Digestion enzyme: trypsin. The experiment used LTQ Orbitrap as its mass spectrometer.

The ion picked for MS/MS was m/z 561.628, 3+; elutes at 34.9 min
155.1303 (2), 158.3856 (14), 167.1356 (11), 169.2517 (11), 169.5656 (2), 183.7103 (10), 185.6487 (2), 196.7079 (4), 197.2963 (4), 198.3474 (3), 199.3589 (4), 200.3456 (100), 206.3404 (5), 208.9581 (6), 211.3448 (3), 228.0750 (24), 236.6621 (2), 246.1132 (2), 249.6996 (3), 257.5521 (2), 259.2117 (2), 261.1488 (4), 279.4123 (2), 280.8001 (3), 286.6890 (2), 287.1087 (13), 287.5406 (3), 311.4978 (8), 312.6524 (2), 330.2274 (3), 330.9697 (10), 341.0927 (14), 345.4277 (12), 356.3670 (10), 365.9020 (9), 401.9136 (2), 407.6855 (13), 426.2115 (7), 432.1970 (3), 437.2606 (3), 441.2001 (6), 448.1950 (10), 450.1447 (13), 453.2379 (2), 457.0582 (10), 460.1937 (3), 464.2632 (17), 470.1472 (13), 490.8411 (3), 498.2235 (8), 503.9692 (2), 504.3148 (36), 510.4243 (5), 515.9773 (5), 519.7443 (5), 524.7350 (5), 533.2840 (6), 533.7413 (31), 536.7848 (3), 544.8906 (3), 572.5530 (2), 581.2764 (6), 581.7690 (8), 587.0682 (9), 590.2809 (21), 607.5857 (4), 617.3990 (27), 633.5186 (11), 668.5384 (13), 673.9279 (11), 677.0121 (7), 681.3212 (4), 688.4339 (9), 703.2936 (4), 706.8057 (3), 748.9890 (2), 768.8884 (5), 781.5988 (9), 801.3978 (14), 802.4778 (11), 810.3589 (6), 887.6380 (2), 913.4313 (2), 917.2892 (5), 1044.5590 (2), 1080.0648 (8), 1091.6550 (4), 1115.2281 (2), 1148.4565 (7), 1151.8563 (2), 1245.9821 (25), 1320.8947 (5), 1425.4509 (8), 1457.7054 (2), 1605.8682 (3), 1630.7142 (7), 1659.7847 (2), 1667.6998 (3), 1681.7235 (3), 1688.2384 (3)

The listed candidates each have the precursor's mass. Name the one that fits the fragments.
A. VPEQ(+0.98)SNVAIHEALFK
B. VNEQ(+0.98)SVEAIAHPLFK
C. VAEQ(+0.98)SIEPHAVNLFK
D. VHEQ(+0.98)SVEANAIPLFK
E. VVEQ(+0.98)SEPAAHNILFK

Option D: VHEQ(+0.98)SVEANAIPLFK. The matched b and y ions number 1 for A, 3 for B, 1 for C, 12 for D and 1 for E.

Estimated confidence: 0.90
Marked peaks:
ion	m/z
b8-H2O(2+)	432.20
y8(2+)	437.26
b8(2+)	441.20
b9(2+)	498.22
y4	504.31
b10-H2O(2+)	524.74
b10(2+)	533.74
b11-H2O(2+)	581.28
b11-NH3(2+)	581.77
b11(2+)	590.28
y5	617.40
b6	681.32
y6	688.43
b14(2+)	768.89
y7	802.48
b7	810.36